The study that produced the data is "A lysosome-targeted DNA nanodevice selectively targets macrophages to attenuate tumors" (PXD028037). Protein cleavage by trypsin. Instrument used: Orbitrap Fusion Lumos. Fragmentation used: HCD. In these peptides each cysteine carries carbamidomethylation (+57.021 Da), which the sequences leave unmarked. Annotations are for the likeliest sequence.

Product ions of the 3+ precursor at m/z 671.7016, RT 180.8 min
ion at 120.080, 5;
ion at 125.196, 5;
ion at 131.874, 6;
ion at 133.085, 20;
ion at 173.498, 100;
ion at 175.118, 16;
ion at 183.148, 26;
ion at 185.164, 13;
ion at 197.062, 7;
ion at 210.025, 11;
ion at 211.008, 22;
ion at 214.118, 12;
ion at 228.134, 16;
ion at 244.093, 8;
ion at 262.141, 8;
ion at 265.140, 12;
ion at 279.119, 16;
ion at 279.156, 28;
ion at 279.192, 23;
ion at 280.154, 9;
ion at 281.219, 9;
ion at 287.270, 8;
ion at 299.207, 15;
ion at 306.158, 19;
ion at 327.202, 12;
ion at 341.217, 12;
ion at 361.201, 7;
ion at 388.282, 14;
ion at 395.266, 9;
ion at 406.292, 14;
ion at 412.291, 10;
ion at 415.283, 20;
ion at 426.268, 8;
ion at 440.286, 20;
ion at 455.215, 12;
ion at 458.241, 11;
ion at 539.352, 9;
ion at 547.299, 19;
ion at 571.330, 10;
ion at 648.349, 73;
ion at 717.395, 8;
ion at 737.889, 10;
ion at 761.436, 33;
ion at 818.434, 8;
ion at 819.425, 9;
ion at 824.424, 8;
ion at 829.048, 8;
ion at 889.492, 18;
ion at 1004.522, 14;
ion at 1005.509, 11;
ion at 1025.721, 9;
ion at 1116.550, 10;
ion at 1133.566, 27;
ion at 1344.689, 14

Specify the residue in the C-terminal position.
R, that is, arginine.

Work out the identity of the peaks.
* 175.118 = y(1) +R
* 306.158 = y(2) +M
* 547.299 = y(4) +QI
* 648.349 = y(5) +T
* 761.436 = y(6) +L
* 889.492 = y(7) +Q
* 1004.522 = y(8) +D
* 1133.566 = y(9) +E
* 214.118 = b(3) +VGG
* 327.202 = b(4) +I
* 440.286 = b(5) +L
* 539.352 = b(6) +V
* 299.207 = a(4)
* 412.291 = a(5)
* 228.134 = internal GGI
* 341.217 = internal GGIL
* 455.215 = internal PIED

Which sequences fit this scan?
VGGILVMPIEDQLTQIMR
Est. probability: 0.99

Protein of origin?
Protein-L-isoaspartate O-methyltransferase domain-containing protein 1 (Pcmtd1, P59913), residues 183 to 200.

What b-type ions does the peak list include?
b3, b4, b5 and b6.